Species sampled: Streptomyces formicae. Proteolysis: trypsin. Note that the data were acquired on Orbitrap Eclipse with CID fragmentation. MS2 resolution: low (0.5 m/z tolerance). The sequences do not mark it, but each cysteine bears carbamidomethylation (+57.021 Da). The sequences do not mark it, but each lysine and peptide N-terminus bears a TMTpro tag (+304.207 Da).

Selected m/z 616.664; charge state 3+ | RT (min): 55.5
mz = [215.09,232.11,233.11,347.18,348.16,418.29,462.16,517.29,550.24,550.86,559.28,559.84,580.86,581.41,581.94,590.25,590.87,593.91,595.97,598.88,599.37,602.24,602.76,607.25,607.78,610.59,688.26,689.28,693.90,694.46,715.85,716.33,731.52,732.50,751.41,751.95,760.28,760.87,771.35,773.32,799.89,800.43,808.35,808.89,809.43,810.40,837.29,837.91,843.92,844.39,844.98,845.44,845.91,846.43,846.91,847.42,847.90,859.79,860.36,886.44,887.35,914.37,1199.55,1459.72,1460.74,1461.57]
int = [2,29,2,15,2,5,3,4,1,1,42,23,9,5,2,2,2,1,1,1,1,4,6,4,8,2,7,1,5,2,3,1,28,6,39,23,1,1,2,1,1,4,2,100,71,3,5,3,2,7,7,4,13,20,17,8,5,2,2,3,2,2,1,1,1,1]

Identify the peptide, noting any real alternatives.
- IVVDSVSRPEDDGR	near certain, 99%

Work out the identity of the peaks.
y2 at 232.11, y3 at 347.18, b1 at 418.29, y4 at 462.16, b2 at 517.29, y10^2 at 559.28, b8^2 at 580.86, y11-H2O^2 at 607.78, y6 at 688.26, y6 iso1 at 689.28, b10^2 at 693.90, y13^2 at 715.85, b4 at 731.52, b4 iso1 at 732.50, b11^2 at 751.41, b12^2 at 808.89, b13^2 at 837.29, y7 at 844.39, y8-NH3 at 914.37

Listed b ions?
b1, b2, b4, b8, b10, b11, b12 and b13.